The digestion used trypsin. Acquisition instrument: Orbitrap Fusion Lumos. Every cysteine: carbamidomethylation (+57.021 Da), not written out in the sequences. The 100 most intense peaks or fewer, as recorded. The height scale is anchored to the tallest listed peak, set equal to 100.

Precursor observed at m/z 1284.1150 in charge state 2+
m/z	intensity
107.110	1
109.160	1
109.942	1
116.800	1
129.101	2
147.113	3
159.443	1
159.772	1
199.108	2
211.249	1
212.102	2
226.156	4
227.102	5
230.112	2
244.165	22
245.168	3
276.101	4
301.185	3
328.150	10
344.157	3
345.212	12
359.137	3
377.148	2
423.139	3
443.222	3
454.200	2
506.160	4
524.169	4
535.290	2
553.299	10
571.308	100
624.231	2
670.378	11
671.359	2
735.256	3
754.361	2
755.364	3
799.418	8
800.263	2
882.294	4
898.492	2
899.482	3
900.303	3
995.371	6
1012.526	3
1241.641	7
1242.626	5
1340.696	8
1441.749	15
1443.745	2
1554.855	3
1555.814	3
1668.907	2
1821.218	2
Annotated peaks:
- y1, 147.113
- y2, 244.165
- y3, 345.212
- y5, 571.308
- y6, 670.378
- y7, 799.418
- y8, 898.492
- y9, 1012.526
- y11, 1241.641
- y12, 1340.696
- y13, 1441.749
- y14, 1554.855
- b5, 524.169
- b8, 900.303
- y1-H2O, 129.101
- y2-H2O, 226.156
- y5-H2O, 553.299
- b5-H2O, 506.160
- b7-CH4SO, 735.256
- b8-H2O, 882.294
- b9-H2O, 995.371
- internal-TP, 199.108
- internal-QT-H2O, 212.102
- internal-PE, 227.102
- internal-QT, 230.112
- internal-M[+15.9949]Q, 276.101
- internal-PET, 328.150
- internal-TQN, 344.157
- internal-M[+15.9949]QT-H2O, 359.137
- internal-M[+15.9949]QT, 377.148
- internal-M[+15.9949]M[+15.9949]Q, 423.139
- internal-VTQN, 443.222
- y2 M+1, 245.168
Candidate sequences:
- DSSSM[+15.9949]M[+15.9949]QTLLTVTQNVEVPETPK | 0.99
Monoisotopic mass: 2566.2142 Da | Precursor error: +0.5 ppm | Share of listed intensity explained: 86% | Precursor neutral mass: 2566.215 Da | Residues whose order the peaks leave open: D1-M5, M6-T8, T13-Q14, P19-E20